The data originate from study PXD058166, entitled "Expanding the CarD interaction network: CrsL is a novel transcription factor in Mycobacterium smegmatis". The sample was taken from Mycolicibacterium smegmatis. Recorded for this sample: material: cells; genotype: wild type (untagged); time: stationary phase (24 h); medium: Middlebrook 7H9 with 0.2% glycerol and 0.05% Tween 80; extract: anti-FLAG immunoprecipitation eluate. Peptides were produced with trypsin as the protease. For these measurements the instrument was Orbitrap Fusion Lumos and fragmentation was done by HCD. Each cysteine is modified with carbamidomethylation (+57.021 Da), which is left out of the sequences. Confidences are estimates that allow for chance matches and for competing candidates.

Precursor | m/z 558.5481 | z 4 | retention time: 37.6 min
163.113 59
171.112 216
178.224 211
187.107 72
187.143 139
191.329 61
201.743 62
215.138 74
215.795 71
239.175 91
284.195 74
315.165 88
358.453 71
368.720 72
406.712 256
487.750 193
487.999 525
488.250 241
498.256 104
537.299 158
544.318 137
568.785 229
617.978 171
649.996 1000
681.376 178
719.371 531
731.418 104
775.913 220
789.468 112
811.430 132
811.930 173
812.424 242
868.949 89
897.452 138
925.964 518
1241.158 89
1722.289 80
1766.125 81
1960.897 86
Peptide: VALPGGDAIGSRPLDMHQAGLR
Probability: 90%
Other possibilities: none close
Modifications: none
Elemental formula: C95H159N31O29S
Theoretical neutral mass: 2230.1641 Da
Mass error: -0.3 ppm
Explained intensity: 54%
Protein's organism: Mycolicibacterium smegmatis
Precursor neutral mass: 2230.163 Da
Order not shown by the fragments: V1-A2, A8-I9, G10-D15, Q18-R22
Assigned peaks: 171.11: b2 | 284.20: b3 | 406.71: y7²⁺ | 487.75: y19⁴⁺ | 544.32: y5 | 650.00: y19³⁺ | 681.38: y6 | 719.37: y13²⁺ | 811.43: y15²⁺ | 811.93: y15²⁺ iso1 | 812.42: y7 | 868.95: y16²⁺ | 897.45: y17²⁺ | 925.96: y18²⁺